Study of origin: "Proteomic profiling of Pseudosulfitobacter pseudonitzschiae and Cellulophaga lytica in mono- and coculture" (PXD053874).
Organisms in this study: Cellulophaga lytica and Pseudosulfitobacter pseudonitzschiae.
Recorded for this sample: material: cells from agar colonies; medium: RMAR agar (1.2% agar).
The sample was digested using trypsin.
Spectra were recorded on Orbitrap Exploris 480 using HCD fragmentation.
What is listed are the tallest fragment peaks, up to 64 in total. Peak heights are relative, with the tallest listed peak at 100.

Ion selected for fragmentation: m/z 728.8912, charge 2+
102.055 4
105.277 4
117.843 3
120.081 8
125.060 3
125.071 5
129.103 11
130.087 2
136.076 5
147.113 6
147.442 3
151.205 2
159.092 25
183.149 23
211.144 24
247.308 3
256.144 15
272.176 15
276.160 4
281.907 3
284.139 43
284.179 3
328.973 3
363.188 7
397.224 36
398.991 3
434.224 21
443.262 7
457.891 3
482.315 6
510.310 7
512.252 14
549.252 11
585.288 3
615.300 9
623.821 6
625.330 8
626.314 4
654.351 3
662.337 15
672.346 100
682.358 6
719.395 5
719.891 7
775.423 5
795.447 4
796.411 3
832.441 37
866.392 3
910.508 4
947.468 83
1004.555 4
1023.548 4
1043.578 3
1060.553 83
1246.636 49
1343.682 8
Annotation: 147.113 y1 | 276.160 y2 | 363.188 y3 | 434.224 y4 | 549.252 y5 | 662.337 y6 | 775.423 y7 | 832.441 y8 | 947.468 y9 | 1060.553 y10 | 1246.636 y11 | 623.821 y11^2+ | 1343.682 y12 | 672.346 y12^2+ | 211.144 b2 | 397.224 b3 | 510.310 b4 | 625.330 b5 | 682.358 b6 | 795.447 b7 | 1023.548 b9 | 129.103 y1-H2O | 130.087 y1-NH3 | 615.300 y11-NH3^2+ | 183.149 a2 | 482.315 a4 | 719.891 precursor-H2O^2+ | 256.144 int PW-CO | 284.139 int PW | 512.252 int PWID | 102.055 imm. E | 159.092 imm. W
Sequence: LPWIDGLLDASEK
P(correct): 0.99
PTMs: none
Elemental formula: C67H105N15O21
Theoretical neutral mass: 1455.7609 Da
Error: +4.7 ppm
Matched intensity: 87%
Cleavages seen: 12 of 12
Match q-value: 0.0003
Protein match: Fructose-bisphosphate aldolase (Celly_0650, F0RB83)
Protein's organism: Cellulophaga lytica
Neutral mass: 1455.768 Da
Peptide ends: one end was not made by the enzyme